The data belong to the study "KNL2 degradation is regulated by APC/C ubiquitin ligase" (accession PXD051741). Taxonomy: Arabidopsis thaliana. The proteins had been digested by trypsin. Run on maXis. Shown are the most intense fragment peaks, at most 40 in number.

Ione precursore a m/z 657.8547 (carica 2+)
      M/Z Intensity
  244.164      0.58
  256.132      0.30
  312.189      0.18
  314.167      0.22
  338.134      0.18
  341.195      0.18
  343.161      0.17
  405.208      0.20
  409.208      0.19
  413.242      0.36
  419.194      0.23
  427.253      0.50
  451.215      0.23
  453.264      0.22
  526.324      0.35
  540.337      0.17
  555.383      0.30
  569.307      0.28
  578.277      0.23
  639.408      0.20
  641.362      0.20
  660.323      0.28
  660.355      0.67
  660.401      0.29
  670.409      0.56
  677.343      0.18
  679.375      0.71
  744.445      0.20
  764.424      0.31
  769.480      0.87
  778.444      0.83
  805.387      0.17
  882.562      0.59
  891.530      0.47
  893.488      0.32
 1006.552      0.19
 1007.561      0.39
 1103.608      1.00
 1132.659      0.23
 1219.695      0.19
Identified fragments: 679.38 y5, 778.44 y6 +V, 891.53 y7 +I, 1006.55 y8 +D, 1103.61 y9 +P, 1007.56 b9-H2O
Proposed peptides:
#1 NPPDIVLYLDR, 99%
Modifications: none; Precursor error: -2.4 ppm; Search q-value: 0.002